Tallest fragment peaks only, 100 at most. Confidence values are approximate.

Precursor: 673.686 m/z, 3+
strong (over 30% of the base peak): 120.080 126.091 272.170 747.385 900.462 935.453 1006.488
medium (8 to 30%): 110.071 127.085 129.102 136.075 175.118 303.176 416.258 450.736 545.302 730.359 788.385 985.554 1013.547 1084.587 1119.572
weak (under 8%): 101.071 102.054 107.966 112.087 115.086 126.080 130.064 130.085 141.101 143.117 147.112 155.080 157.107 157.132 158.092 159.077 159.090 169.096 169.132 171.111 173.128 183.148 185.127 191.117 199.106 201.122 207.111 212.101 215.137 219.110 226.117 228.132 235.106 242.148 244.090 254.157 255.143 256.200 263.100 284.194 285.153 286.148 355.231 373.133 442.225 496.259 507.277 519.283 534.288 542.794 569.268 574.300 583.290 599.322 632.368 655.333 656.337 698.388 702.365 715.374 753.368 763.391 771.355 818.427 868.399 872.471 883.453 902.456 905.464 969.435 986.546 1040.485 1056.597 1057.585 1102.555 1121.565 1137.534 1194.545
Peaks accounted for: 126.091 = imm K(ac)-NH3; 1006.488 = y8; 935.453 = y7; 120.080 = imm F; 900.462 = b7; 788.385 = y6; 175.118 = y1; 450.736 = b7(2+); 730.359 = b6; 1119.572 = y9; 416.258 = y3; 545.302 = y4; 1013.547 = b8; 1084.587 = b9; 985.554 = a8; 303.176 = y2; 656.337 = y5-NH3; 242.148 = IQ internal; 872.471 = a7; 442.225 = b7-NH3(2+); 355.231 = K(+42.01)IA internal; 191.117 = AF-CO internal; 702.365 = a6; 143.117 = imm K(ac); 507.277 = b8(2+); 542.794 = b9(2+); 101.071 = imm Q; 256.200 = K(+42.01)I-CO internal; 583.290 = b5; 157.132 = IA-CO internal; 286.148 = y2-NH3; 185.127 = IA internal; 102.054 = imm E; 212.101 = PN internal; 235.106 = SF internal; 771.355 = y6-NH3; 254.157 = b2; 263.100 = FD internal; 496.259 = b4; 244.090 = DQ internal; 219.110 = AF internal; 207.111 = SF-CO internal; 158.092 = y1-NH3; 373.133 = DQE internal; 284.194 = K(+42.01)I internal; 112.087 = imm R-NH3; 157.107 = y1-H2O; 1102.555 = y9-NH3
Rank 1: RPNQSFK(+42.01)IAFDQEIQR 0.99
Chemical formula: C89H139N27O27
Backbone bonds with an ion: 12 of 15
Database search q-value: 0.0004
Species: Streptomyces coelicolor
Observed mass: 2018.036 Da
Residues the ladder does not order: R1-P2, N3-Q4, D11-Q12

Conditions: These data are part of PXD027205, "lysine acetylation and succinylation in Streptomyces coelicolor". Sample from Streptomyces coelicolor. Sample details: strain: M145; material: mycelium cells; medium: TSB with 50 mM glucose; time: log phase, 2 days. The protease here was trypsin. Setup: Q Exactive HF-X, HCD.